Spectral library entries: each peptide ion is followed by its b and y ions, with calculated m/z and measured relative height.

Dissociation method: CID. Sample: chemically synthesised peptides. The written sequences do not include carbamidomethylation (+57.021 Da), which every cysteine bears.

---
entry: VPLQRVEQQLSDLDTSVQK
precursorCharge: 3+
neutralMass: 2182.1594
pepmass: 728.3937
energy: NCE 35
productMz: [231.140,275.171,297.690,310.213,339.177,347.224,374.240,411.745,438.271,453.232,461.272,475.775,496.748,539.804,553.290,562.320,594.372,596.346,617.320,639.862,677.346,681.349,693.441,697.375,753.917,790.430,811.431,822.483,861.955,873.455,905.457,905.471,937.484,950.542,955.005,992.490,1019.034,1078.600,1105.573,1191.684,1233.632,1361.691,1393.743,1506.828,1621.854]
abundance: [0.3,2.7,0.1,1.3,5.8,0.5,3.4,5.8,2.9,0.6,14.9,12.8,1.3,22.6,2.5,25.5,8.1,44.4,3.6,14.8,43.3,7.1,8.2,52.9,13.3,30.0,25.3,15.5,4.2,8.4,50.0,50.0,15.0,8.7,5.2,100.0,7.6,5.8,15.4,2.7,3.7,0.9,1.3,0.2,0.2]
label: ["y4^2","y2","b5^2","b3","y6^2","b6^2","y3","b7^2","b4","y8^2","y4","b8^2","y9^2","b9^2","y10^2","y5","b5","b10^2","y11^2","b11^2","y6","y12^2","b6","b12^2","b13^2","y7","b14^2","b7","b15^2","y15^2","y8","b16^2","y16^2","b8","b17^2","y9","b18^2","b9","y10","b10","y11","y12","b12","b13","b14"]

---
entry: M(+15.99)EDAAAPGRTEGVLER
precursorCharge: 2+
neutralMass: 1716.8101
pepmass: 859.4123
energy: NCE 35
productMz: [277.085,304.162,392.112,417.246,458.203,463.149,480.267,516.314,534.186,557.304,573.248,573.336,605.224,628.341,651.293,663.860,702.276,702.378,721.373,772.357,785.895,803.426,915.399,959.527,1016.447,1016.548,1113.601,1145.489,1184.638,1202.511,1301.579,1414.663,1441.739,1543.706,1570.782]
abundance: [0.4,0.4,0.6,0.8,0.3,1.5,0.7,1.5,0.8,5.5,17.9,17.9,1.1,1.1,1.3,100.0,2.1,2.1,27.6,1.0,3.3,6.6,2.5,0.6,1.4,1.4,2.7,8.7,1.3,0.6,0.9,0.3,0.1,5.1,0.9]
label: ["b2","y2","b3","y3","b9^2","b4","y8^2","y4","b5","y10^2","b11^2","y5","b6","y12^2","b13^2","y13^2","b7","y6","y14^2","b15^2","y15^2","y7","b9","y8","b10","y9","y10","b11","y11","b12","b13","b14","y14","b15","y15"]

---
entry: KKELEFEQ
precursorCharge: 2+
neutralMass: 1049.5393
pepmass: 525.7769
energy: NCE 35
productMz: [147.076,250.166,257.197,276.119,386.240,388.221,423.187,452.742,461.729,499.324,552.230,628.366,665.314,775.435,794.357,904.477,922.452]
abundance: [0.2,0.4,5.4,6.4,5.0,3.9,18.0,11.8,5.4,21.4,5.4,36.2,6.2,30.0,4.6,100.0,16.9]
label: ["y1","b4^2","b2","y2","b3","b6^2","y3","b7^2","y7^2","b4","y4","b5","y5","b6","y6","b7","y7"]

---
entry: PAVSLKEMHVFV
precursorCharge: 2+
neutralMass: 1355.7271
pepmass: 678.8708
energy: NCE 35
productMz: [265.155,268.166,355.198,363.213,364.223,381.186,445.234,468.282,497.263,501.282,545.292,546.797,594.826,596.377,620.331,630.344,632.323,725.419,761.365,856.460,889.460,993.519,1002.544,1089.576,1092.587,1188.645,1239.655,1259.682]
abundance: [6.8,6.5,3.5,0.7,2.8,0.5,0.9,5.2,16.8,7.5,5.6,100.0,11.4,6.9,96.3,4.9,7.1,5.7,5.6,8.1,9.8,14.8,4.1,8.6,18.4,2.7,0.2,0.3]
label: ["y2","b3","b4","b7^2","y3","y6^2","y7^2","b5","b9^2","y4","y9^2","b10^2","y10^2","b6","b11^2","y11^2","y5","b7","y6","b8","y7","b9","y8","y9","b10","y10","b11","y11"]